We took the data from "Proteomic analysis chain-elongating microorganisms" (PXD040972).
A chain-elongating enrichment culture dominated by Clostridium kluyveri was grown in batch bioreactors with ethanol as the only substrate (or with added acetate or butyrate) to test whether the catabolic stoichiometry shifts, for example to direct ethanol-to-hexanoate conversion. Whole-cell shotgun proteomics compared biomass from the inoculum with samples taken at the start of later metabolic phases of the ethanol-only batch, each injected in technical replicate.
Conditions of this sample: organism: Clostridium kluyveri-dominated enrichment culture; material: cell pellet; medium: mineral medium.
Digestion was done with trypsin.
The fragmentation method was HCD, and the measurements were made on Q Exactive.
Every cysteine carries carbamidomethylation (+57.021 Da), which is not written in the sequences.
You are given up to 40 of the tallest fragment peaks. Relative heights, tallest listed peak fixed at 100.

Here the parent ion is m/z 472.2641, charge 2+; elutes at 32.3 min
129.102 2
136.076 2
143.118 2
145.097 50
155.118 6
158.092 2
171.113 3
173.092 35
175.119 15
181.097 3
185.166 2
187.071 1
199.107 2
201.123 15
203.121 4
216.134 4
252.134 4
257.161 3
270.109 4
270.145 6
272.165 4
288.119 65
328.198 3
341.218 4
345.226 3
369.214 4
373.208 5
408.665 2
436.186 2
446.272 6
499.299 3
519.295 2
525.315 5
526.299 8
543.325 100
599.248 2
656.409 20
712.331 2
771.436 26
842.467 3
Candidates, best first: {"TADIPTAVR": "99%"}
PTMs: none; Monoisotopic mass: 942.5134 Da; Share of listed intensity explained: 87%; Observed mass: 942.514 Da; Stretches of unproven order: A7-V8
Annotated peaks: 143.118: int. AV-CO | 145.097: a2 | 158.092: y1-NH3 | 171.113: int. AV | 173.092: b2 | 175.119: y1 | 181.097: int. PT-H2O | 187.071: int. AD | 199.107: int. PT | 252.134: int. PTA-H2O | 257.161: y2-NH3 | 270.109: b3-H2O | 270.145: int. PTA | 272.165: y5^2+ | 288.119: b3 | 328.198: y3-NH3 | 345.226: y3 | 369.214: int. PTAV | 446.272: y4 | 525.315: y5-H2O | 526.299: y5-NH3 | 543.325: y5 | 656.409: y6 | 771.436: y7 | 842.467: y8